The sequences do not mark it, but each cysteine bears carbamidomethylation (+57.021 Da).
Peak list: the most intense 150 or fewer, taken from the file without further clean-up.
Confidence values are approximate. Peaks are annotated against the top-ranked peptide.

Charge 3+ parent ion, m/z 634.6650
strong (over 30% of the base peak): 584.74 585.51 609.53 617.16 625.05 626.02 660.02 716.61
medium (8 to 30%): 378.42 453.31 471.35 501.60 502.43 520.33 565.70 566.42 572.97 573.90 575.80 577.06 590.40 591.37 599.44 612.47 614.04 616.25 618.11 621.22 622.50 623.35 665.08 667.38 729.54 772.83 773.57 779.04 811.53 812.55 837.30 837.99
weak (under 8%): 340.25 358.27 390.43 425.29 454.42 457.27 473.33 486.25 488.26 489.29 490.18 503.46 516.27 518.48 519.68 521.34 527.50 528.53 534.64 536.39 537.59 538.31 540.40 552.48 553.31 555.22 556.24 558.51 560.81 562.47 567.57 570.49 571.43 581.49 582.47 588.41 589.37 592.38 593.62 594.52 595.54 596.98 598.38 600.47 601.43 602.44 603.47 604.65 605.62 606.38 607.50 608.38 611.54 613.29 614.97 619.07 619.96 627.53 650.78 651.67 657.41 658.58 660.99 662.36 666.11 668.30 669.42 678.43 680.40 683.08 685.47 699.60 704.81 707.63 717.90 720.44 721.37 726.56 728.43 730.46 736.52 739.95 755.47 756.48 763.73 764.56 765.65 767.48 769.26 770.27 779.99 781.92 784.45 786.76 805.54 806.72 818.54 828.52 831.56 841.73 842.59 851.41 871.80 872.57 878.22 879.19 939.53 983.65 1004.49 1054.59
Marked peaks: y12++ = 609.53 | y13++ = 660.02 | y14++ = 716.61 | b5 = 584.74 | b7 = 772.83 | b11++ = 621.22
Best hit: EVEIITSKPNEAASSQAK
Estimated probability: 0.99
Next best: none close
Mass error: -0.5 ppm; Explained intensity: 20%; Backbone bonds with an ion: 5 of 17; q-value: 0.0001; Neutral mass: 1900.973 Da

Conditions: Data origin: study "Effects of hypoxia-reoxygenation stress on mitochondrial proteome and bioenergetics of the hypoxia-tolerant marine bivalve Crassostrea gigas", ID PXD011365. Derived from Magallana gigas. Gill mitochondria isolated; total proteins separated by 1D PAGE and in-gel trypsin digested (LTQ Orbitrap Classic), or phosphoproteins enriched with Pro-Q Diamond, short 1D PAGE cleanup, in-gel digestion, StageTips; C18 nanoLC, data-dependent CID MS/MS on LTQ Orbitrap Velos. Protease used: trypsin. These are CID spectra. Fragment tolerance: 0.5 m/z.